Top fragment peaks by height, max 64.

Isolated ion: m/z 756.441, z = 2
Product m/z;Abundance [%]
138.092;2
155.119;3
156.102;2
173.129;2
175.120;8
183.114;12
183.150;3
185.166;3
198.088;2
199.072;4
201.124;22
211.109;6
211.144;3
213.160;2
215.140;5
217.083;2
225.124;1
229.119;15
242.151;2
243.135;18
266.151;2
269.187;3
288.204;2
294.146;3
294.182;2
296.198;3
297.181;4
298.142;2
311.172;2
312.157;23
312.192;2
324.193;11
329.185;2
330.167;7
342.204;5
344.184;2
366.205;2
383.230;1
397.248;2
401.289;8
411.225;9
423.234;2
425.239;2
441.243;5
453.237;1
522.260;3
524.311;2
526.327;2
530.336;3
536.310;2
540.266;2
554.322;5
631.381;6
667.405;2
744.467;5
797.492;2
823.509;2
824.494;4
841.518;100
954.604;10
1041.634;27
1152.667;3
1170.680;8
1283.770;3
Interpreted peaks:
y1 +R 175.120
y2 +I 288.204
y3 +I 401.289
y4 +E 530.336
y5 +T 631.381
y6 +L 744.467
y7 +P 841.518
y8 +L 954.604
y9 +S 1041.634
y10 +Q[+0.9840] 1170.680
y11 +L 1283.770
b2 +EV 229.119
b3 +L 342.204
y7-H2O 823.509
y7-NH3 824.494
y10-H2O 1152.667
b2-H2O 211.109
b3-H2O 324.193
b4-H2O 453.237
b5-H2O 540.266
a2 201.124
int LP-CO 183.150
int VL-CO 185.166
int Q[+0.9840]S-H2O 199.072
int LP 211.144
int VL 213.160
int LT 215.140
int Q[+0.9840]S 217.083
int LQ[+0.9840] 243.135
int PLT-H2O 294.182
int LQ[+0.9840]S-H2O 312.157
int PLT 312.192
int LQ[+0.9840]S 330.167
int LTE 344.184
int PLTEI 554.322
int PLTEII 667.405
Matches: {"EVLQ[+0.9840]SLPLTEIIR": "very strong, 99%"}
Mods: deamidation on Q4
Chemical formula: C68H118N16O22
Bond coverage: 11 of 12
Species: Homo sapiens
Residues whose order the peaks leave open: E1-V2

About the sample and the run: Sample species: Homo sapiens. The proteins were cleaved with trypsin. Fragmented by HCD.